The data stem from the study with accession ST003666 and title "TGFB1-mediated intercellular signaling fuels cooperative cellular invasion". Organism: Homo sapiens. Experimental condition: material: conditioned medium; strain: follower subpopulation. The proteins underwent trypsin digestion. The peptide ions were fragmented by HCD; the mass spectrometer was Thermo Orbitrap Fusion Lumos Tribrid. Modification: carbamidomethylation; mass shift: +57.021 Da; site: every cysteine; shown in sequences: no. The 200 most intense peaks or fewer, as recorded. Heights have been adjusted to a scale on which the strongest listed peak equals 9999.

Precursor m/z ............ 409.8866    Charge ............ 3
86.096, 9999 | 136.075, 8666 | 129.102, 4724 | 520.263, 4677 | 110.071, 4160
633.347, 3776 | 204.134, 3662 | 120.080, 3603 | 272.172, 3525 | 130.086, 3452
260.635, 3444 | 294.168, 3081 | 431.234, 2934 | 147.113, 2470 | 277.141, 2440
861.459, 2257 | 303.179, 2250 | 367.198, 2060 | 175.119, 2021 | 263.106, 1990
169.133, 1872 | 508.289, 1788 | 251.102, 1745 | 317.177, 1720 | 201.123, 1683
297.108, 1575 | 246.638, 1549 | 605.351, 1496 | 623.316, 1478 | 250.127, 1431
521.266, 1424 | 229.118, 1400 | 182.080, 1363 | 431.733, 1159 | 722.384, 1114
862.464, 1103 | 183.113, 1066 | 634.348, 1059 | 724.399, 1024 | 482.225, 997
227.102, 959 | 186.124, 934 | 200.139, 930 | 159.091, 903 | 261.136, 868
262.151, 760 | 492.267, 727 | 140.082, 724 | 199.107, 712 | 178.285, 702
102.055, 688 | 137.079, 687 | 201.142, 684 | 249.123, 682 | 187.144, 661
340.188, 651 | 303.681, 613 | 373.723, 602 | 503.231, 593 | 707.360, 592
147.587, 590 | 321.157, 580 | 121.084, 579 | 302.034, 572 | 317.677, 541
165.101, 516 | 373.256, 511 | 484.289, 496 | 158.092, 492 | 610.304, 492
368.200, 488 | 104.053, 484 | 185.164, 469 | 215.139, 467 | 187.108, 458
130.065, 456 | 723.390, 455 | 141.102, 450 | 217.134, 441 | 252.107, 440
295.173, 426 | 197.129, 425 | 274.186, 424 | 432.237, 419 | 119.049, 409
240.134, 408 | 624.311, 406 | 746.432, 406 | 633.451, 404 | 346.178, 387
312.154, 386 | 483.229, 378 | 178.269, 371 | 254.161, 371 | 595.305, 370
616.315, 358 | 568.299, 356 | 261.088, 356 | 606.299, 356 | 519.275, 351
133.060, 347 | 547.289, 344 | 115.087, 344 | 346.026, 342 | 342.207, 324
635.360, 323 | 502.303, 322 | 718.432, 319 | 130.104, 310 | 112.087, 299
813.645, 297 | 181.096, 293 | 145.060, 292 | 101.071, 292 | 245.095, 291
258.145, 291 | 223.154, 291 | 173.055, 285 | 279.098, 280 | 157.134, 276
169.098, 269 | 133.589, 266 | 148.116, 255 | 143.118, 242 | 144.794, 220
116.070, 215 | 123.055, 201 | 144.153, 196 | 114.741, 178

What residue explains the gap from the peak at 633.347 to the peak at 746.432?
The spacing comes out at 113.085. That corresponds to leucine or isoleucine (L/I), residue mass 113.084.

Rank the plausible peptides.
HRPELIDYGK (0.99)

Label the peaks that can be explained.
86.096 -> imm(L/I), 102.055 -> imm(E), 110.071 -> imm(H), 112.087 -> imm(R-NH3), 129.102 -> y1-H2O, 130.086 -> y1-NH3, 130.104 -> y1-H2O 13C, 136.075 -> imm(Y), 137.079 -> imm(Y) 13C, 147.113 -> y1, 147.587 -> b2++, 148.116 -> y1 13C, 186.124 -> y2-H2O, 187.108 -> y2-NH3, 199.107 -> PE-CO internal, 201.123 -> ID-CO internal, 204.134 -> y2, 227.102 -> PE internal, 229.118 -> ID internal, 251.102 -> DY-CO internal, 252.107 -> DY-CO internal 13C, 254.161 -> RP internal, 260.635 -> b4++, 261.136 -> b4++ 13C, 277.141 -> b2-NH3, 279.098 -> DY internal, 294.168 -> b2, 295.173 -> b2 13C, 317.177 -> b5++, 317.677 -> b5++ 13C, 340.188 -> PEL internal, 367.198 -> y3, 368.200 -> y3 13C, 373.723 -> b6++, 431.234 -> b7++, 431.733 -> b7++ 13C, 432.237 -> b7++ 13C2, 482.225 -> y4, 483.229 -> y4 13C, 492.267 -> a4, 520.263 -> b4, 521.266 -> b4 13C, 568.299 -> PELID internal, 595.305 -> y5, 605.351 -> a5, 616.315 -> b5-NH3, 633.347 -> b5, 634.348 -> b5 13C, 718.432 -> a6, 746.432 -> b6, 861.459 -> b7, 862.464 -> b7 13C

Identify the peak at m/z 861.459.
That's b7 at m/z 861.459, in other words the first 7 residues (HRPELID), charge 1+.

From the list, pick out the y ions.
y1, y2, y3, y4 and y5.

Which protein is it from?
Alpha-actinin-1 (ACTN1, P12814), residues 186 to 195.

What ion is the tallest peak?
The signal at m/z 86.096 corresponds to imm(L/I), namely the immonium ion of leucine or isoleucine.